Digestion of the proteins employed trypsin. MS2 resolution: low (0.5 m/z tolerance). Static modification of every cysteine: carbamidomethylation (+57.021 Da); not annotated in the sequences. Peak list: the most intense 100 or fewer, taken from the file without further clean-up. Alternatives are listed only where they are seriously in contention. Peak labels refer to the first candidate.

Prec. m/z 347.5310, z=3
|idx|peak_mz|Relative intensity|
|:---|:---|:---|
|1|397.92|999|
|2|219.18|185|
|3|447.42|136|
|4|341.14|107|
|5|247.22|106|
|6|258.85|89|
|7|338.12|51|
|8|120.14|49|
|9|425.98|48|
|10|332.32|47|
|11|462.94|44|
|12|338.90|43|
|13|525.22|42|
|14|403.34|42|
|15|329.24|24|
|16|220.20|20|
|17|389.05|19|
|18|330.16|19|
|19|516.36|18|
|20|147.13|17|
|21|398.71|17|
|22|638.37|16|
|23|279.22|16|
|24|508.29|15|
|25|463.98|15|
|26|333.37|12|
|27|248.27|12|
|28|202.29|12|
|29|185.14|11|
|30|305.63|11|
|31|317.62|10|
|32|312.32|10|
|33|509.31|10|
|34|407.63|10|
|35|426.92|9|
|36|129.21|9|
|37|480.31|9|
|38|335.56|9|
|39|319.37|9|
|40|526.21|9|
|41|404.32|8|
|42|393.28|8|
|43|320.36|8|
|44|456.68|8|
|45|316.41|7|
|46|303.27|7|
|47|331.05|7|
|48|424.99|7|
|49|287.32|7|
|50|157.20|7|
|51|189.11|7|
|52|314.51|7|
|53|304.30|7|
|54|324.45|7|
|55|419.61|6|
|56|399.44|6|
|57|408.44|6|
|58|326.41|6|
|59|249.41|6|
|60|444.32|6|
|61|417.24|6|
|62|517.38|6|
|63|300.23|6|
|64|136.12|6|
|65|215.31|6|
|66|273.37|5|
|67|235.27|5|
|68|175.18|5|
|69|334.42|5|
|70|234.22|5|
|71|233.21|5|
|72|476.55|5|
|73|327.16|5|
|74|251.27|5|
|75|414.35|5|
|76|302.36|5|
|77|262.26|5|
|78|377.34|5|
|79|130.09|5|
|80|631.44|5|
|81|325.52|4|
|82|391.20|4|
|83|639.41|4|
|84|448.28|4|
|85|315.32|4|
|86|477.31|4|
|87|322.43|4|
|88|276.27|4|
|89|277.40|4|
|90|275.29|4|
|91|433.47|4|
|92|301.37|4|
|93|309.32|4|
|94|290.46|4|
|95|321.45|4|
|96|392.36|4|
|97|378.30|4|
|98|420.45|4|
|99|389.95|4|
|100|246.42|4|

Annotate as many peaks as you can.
{"219.18": "a2", "247.22": "b2", "258.85": "y5++", "332.32": "y3", "397.92": "y7++", "403.34": "y4", "404.32": "y4 13C", "447.42": "y8++", "525.22": "b4", "526.21": "b4 13C"}

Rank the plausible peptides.
FVYDIAGKK
ID confidence: 0.99
Other candidates: n/a

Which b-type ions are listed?
b2 and b4.

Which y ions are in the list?
y3, y4, y5, y7 and y8.